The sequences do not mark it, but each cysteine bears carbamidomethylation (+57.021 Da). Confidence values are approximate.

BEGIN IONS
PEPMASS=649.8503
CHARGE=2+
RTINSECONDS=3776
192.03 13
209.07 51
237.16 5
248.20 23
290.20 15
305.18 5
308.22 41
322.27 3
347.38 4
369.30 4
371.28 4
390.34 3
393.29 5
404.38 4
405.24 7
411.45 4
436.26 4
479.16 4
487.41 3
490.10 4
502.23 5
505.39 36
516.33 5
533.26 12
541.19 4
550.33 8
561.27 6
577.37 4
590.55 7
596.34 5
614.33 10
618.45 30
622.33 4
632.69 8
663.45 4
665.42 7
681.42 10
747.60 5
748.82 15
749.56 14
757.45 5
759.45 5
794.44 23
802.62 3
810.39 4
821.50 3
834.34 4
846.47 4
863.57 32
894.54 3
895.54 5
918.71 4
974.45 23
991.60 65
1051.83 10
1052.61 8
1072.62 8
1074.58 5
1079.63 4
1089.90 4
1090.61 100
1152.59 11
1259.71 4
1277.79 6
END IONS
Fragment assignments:
| m/z | ion |
|---|---|
| 248.20 | y2 +TK |
| 347.38 | y3 +V |
| 404.38 | y4 +G |
| 505.39 | y5 +T |
| 618.45 | y6 +I |
| 749.56 | y7 +M |
| 863.57 | y8 +N |
| 991.60 | y9 +Q |
| 1090.61 | y10 +V |
| 614.33 | y11^2+ +H |
| 209.07 | b2 +AH |
| 308.22 | b3 +V |
| 436.26 | b4 +Q |
| 550.33 | b5 +N |
| 681.42 | b6 +M |
| 794.44 | b7 +I |
| 895.54 | b8 +T |
| 1152.59 | b11 +GVT |
| 846.47 | y8-17 |
| 1072.62 | y10-18 |
| 290.20 | b3-18 |
| 533.26 | b5-17 |
| 663.45 | b6-18 |
Best match: AHVQNMITGVTK (0.99)
Modified residues: none
Formula: C55H95N17O17S
Calculated monoisotopic mass: 1297.6813 Da
Precursor error: +3.7 ppm
Bond coverage: 11 of 11
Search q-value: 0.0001
Neutral mass: 1297.686 Da
Residues the ladder does not order: none

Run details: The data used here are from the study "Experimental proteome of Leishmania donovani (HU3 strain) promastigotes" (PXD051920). The sample was sourced from Leishmania donovani. Recorded for this sample: strain: HU3; material: promastigote cells; time: mid-logarithmic growth phase; medium: RPMI with 10% fetal bovine serum and hemin. The protein sample was treated with trypsin for digestion. The peptides were measured on LTQ Orbitrap Velos. Fragments were measured at unit resolution, so match them within 0.5 m/z.